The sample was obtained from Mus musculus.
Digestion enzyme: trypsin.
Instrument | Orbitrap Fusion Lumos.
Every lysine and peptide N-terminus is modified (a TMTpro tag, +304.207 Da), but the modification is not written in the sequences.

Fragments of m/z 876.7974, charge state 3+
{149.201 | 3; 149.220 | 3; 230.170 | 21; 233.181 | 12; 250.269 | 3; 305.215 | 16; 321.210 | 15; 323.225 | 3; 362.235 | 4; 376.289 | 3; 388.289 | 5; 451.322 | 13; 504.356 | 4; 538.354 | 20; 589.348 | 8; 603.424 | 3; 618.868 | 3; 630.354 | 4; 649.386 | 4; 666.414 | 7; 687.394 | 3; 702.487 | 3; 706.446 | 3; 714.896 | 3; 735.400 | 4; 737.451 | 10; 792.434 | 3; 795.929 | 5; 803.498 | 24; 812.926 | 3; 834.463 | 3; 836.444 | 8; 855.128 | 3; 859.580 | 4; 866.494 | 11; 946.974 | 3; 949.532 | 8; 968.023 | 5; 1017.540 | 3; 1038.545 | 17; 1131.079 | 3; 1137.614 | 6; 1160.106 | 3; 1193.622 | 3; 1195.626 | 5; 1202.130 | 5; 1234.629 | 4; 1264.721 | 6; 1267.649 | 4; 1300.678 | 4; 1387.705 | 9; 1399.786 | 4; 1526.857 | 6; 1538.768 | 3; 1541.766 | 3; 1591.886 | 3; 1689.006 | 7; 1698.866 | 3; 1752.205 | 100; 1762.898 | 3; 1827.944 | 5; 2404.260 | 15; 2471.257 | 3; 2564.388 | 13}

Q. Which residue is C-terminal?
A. Lysine (K)

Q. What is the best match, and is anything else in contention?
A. GM(ox)GQKDSYVGDEAQSK, firm

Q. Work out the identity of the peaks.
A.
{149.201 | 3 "?"; 149.220 | 3 "?"; 230.170 | 21 "?"; 233.181 | 12 "?"; 250.269 | 3 "?"; 305.215 | 16 "whole tag"; 321.210 | 15 "?"; 323.225 | 3 "?"; 362.235 | 4 "b1"; 376.289 | 3 "?"; 388.289 | 5 "?"; 451.322 | 13 "y1"; 504.356 | 4 "?"; 538.354 | 20 "y2"; 589.348 | 8 "?"; 603.424 | 3 "?"; 618.868 | 3 "?"; 630.354 | 4 "b4-CH4SO"; 649.386 | 4 "y3-NH3"; 666.414 | 7 "y3"; 687.394 | 3 "?"; 702.487 | 3 "?"; 706.446 | 3 "?"; 714.896 | 3 "?"; 735.400 | 4 "?"; 737.451 | 10 "y4"; 792.434 | 3 "?"; 795.929 | 5 "b9++"; 803.498 | 24 "?"; 812.926 | 3 "?"; 834.463 | 3 "?"; 836.444 | 8 "?"; 855.128 | 3 "?"; 859.580 | 4 "?"; 866.494 | 11 "y5"; 946.974 | 3 "?"; 949.532 | 8 "?"; 968.023 | 5 "y12++"; 1017.540 | 3 "?"; 1038.545 | 17 "y7"; 1131.079 | 3 "?"; 1137.614 | 6 "y8"; 1160.106 | 3 "?"; 1193.622 | 3 "?"; 1195.626 | 5 "?"; 1202.130 | 5 "?"; 1234.629 | 4 "?"; 1264.721 | 6 "b7-CH4SO"; 1267.649 | 4 "?"; 1300.678 | 4 "y9"; 1387.705 | 9 "y10"; 1399.786 | 4 "?"; 1526.857 | 6 "b9-CH4SO"; 1538.768 | 3 "?"; 1541.766 | 3 "?"; 1591.886 | 3 "?"; 1689.006 | 7 "?"; 1698.866 | 3 "?"; 1752.205 | 100 "?"; 1762.898 | 3 "b11"; 1827.944 | 5 "b12-CH4SO"; 2404.260 | 15 "?"; 2471.257 | 3 "?"; 2564.388 | 13 "?"}

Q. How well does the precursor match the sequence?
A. The error is +0.8 ppm, given a calculated m/z of 876.7967.

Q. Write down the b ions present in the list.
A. b1, b9 and b11.

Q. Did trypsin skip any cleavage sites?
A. The enzyme failed to cut after K5, giving a count of 1.